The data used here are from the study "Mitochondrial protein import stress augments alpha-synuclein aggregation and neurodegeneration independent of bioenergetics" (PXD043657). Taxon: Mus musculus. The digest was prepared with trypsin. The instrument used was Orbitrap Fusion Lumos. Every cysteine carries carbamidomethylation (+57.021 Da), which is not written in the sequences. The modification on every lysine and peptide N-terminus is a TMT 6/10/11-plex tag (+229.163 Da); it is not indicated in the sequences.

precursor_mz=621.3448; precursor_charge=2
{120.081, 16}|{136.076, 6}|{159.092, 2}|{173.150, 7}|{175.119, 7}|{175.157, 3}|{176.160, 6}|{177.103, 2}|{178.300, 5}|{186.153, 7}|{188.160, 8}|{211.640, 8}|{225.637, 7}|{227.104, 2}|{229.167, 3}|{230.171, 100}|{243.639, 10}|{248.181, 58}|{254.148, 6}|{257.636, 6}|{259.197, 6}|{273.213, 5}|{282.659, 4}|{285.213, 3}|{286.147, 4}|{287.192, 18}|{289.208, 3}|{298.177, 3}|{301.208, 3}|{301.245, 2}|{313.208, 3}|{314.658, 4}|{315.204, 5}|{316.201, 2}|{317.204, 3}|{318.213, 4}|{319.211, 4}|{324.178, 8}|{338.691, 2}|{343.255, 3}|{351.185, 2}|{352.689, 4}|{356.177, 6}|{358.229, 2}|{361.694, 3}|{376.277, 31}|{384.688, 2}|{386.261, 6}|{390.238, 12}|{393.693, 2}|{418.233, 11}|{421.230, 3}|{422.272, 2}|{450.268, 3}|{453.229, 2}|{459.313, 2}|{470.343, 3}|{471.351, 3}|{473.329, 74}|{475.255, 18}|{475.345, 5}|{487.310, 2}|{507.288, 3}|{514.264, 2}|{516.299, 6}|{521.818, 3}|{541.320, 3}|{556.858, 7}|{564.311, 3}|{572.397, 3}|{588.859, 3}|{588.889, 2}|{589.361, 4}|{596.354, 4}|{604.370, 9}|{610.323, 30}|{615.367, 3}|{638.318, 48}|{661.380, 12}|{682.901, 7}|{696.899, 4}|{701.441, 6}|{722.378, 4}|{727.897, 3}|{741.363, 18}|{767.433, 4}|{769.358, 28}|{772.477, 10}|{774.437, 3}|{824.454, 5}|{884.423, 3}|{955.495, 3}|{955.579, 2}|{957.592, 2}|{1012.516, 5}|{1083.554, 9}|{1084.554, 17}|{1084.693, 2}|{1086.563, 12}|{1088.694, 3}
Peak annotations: {"376.277": "y1 +K", "473.329": "y2 +P", "604.370": "y3 +M", "767.433": "y4 +Y", "824.454": "y5 +G", "955.495": "y6 +M", "287.192": "b1 +G", "418.233": "b2 +M", "475.255": "b3 +G", "638.318": "b4 +Y", "769.358": "b5 +M", "259.197": "a1", "390.238": "a2", "610.323": "a4", "741.363": "a5", "136.076": "immonium Y", "230.171": "whole tag"}
Proposed peptides:
  GMGYMPK: high
Mods: only the fixed ones | Formula: C50[13C]8H94N10[15N]2O13S2 | Theoretical neutral mass: 1240.6714 Da | Mass error: +2.9 ppm | Bonds covered: 6 of 6 | Neutral mass: 1240.675 Da | Order not fixed by the main ion series: none